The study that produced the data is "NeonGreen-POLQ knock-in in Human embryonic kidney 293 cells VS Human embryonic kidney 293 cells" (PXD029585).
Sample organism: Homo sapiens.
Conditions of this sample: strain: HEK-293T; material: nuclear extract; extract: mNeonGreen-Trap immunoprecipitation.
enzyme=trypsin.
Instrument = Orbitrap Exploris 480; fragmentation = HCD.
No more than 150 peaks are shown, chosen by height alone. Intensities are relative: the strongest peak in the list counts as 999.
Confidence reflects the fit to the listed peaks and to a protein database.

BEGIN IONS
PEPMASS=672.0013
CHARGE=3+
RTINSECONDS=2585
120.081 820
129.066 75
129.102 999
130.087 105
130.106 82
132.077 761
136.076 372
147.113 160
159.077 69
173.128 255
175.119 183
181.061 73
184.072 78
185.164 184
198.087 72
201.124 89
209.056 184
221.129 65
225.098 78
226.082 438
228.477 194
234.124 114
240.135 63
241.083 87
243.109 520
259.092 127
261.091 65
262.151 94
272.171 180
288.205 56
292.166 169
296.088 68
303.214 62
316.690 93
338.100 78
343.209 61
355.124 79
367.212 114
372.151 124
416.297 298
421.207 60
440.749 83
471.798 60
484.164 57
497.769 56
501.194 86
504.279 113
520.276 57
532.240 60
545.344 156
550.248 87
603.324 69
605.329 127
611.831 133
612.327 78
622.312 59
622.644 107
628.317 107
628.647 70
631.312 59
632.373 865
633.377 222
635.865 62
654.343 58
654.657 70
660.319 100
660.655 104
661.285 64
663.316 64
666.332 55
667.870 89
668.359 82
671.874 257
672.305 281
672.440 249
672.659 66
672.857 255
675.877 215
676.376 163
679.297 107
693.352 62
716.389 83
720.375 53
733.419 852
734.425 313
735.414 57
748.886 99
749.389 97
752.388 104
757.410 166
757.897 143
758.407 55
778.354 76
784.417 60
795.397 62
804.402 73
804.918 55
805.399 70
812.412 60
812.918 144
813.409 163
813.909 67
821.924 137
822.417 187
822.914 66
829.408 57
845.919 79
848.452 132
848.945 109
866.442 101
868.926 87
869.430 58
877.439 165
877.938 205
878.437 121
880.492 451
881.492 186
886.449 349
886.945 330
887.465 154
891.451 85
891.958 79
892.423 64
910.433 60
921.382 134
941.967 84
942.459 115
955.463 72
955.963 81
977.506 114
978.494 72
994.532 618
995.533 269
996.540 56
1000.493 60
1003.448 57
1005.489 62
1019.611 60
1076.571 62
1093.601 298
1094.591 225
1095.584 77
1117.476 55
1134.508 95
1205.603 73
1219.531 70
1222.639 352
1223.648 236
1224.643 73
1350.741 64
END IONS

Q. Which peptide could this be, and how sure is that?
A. NQEEYKEVNFTSELRK
Reliability: 0.99

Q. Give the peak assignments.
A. 147.113 y1, 303.214 y2, 416.297 y3, 545.344 y4, 632.373 y5, 316.690 y5(2+), 733.419 y6, 367.212 y6(2+), 880.492 y7, 440.749 y7(2+), 994.532 y8, 497.769 y8(2+), 1093.601 y9, 1222.639 y10, 611.831 y10(2+), 1350.741 y11, 675.877 y11(2+), 757.410 y12(2+), 821.924 y13(2+), 886.449 y14(2+), 243.109 b2, 372.151 b3, 501.194 b4, 921.382 b7, 1134.508 b9, 129.102 y1-H2O, 130.087 y1-NH3, 716.389 y6-NH3, 977.506 y8-NH3, 1076.571 y9-NH3, 1205.603 y10-NH3, 748.886 y12-NH3(2+), 812.918 y13-H2O(2+), 813.409 y13-NH3(2+), 877.439 y14-H2O(2+), 877.938 y14-NH3(2+), 941.967 y15-NH3(2+), 225.098 b2-H2O, 226.082 b2-NH3, 355.124 b3-NH3, 484.164 b4-NH3, 1003.448 b8-NH3, 1117.476 b9-NH3, 666.332 precursor-NH3(3+), 241.083 EE-H2O internal, 259.092 EE internal, 292.166 YK internal, 421.207 EYK internal, 520.276 YKEV internal, 550.248 EEYK internal, 120.081 F immonium, 136.076 Y immonium, 130.106 y1-H2O isotope, 612.327 y10(2+) isotope, 633.377 y5 isotope, 676.376 y11(2+) isotope, 734.425 y6 isotope, 749.389 y12-NH3(2+) isotope, 813.909 y13-NH3(2+) isotope, 878.437 y14-NH3(2+) isotope, 881.492 y7 isotope, 886.945 y14(2+) isotope, 995.533 y8 isotope, 996.540 y8 2nd isotope, 1223.648 y10 isotope, 1224.643 y10 2nd isotope

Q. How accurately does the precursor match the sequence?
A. The error is +0.9 ppm relative to the theoretical m/z of 672.0007.

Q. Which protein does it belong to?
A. Targeting protein for Xklp2 (TPX2, Q9ULW0), residues 274 to 289.